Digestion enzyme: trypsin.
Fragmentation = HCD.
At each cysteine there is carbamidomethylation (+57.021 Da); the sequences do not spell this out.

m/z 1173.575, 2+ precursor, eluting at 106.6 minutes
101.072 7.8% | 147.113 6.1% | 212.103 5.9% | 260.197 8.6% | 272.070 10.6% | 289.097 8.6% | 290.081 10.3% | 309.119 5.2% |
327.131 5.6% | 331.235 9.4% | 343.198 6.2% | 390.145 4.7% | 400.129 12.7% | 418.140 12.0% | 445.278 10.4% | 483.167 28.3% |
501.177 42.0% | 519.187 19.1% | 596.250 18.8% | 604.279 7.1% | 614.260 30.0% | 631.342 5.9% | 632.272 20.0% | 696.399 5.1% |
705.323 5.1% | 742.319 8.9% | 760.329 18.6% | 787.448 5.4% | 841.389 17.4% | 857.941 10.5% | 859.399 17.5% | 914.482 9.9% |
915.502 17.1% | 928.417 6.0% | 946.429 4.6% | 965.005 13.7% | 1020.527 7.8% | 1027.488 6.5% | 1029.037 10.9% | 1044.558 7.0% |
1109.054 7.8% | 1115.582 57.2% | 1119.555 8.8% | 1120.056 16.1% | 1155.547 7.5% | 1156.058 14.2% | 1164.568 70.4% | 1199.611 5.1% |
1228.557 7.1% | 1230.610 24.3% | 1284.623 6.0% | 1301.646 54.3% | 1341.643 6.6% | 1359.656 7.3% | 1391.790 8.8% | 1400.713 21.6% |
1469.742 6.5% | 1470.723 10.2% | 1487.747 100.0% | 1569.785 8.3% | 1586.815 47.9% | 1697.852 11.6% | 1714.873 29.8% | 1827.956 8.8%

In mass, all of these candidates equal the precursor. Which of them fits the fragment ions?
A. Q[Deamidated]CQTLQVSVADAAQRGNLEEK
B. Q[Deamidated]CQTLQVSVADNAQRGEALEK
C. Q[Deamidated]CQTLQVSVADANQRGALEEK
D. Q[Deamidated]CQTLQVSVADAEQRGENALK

D; Q[Deamidated]CQTLQVSVADAEQRGENALK. Ion types: b and y; matched: 22 for A, 21 for B, 22 for C and 27 for D.

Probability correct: 0.99
Peak labels: immonium Q at 101.072, y1 at 147.113, y2 at 260.197, b2-H2O at 272.070, internal-CQ at 289.097, b2 at 290.081, y3 at 331.235, internal-QTL at 343.198, a3 at 390.145, b3-H2O at 400.129, b3 at 418.140, y4 at 445.278, b4-H2O at 501.177, b4 at 519.187, a5 at 604.279, b5-H2O at 614.260, y6 at 631.342, b5 at 632.272, b6-H2O at 742.319, b6 at 760.329, y7 at 787.448, b7-H2O at 841.389, y16^2+ at 857.941, b7 at 859.399, y17^2+ at 914.482, y8 at 915.502, b8-H2O at 928.417, b8 at 946.429, y18^2+ at 965.005, y19-NH3^2+ at 1020.527, b9-H2O at 1027.488, y19^2+ at 1029.037, y20^2+ at 1109.054, y10 at 1115.582, parent-H2O^2+ at 1164.568, y11 at 1230.610, y12-NH3 at 1284.623, y12 at 1301.646, y13 at 1400.713, y14-H2O at 1469.742, y14-NH3 at 1470.723, y14 at 1487.747, y15-NH3 at 1569.785, y15 at 1586.815, y16-NH3 at 1697.852, y16 at 1714.873, y17 at 1827.956